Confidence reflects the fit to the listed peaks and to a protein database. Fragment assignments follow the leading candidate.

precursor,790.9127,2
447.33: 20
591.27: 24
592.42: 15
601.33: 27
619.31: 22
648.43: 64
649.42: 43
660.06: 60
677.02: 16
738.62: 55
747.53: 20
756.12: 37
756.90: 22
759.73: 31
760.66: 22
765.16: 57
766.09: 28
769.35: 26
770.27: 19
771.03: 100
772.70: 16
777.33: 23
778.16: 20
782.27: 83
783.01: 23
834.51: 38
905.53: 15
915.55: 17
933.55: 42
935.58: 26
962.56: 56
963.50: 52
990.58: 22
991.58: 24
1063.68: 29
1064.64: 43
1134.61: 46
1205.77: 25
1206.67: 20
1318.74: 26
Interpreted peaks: 591.27 (y5), 648.43 (y6 +G), 834.51 (y7 +W), 905.53 (y8 +A), 962.56 (y9 +G), 1063.68 (y10 +T), 1134.61 (y11 +A), 1205.77 (y12 +A), 1318.74 (y13 +I), 660.06 (y13++), 447.33 (b4), 619.31 (b6 +AT), 747.53 (b8 +GA), 933.55 (b9 +W), 990.58 (b10 +G), 601.33 (b6-H2O), 915.55 (b9-H2O), 782.27 (precursor-H2O++), 1206.67 (y12 isotope)
Leading candidate: YVIAATGAWGPSPYK, probability 99%
Chemical formula: C76H109N17O20; Monoisotopic mass: 1579.8035 Da; Mass error: +4.7 ppm; Intensity explained: 49%; Observed mass: 1579.811 Da

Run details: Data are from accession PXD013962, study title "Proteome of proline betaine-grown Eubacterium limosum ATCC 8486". Derived from Eubacterium limosum. Sample details: strain: ATCC 8486; material: cells; medium: defined medium with 50 mM proline betaine; treatment: growth substrate proline betaine. Protease: trypsin. Analysis was carried out on Orbitrap Fusion. Expect fragment mass errors of up to 0.5 m/z.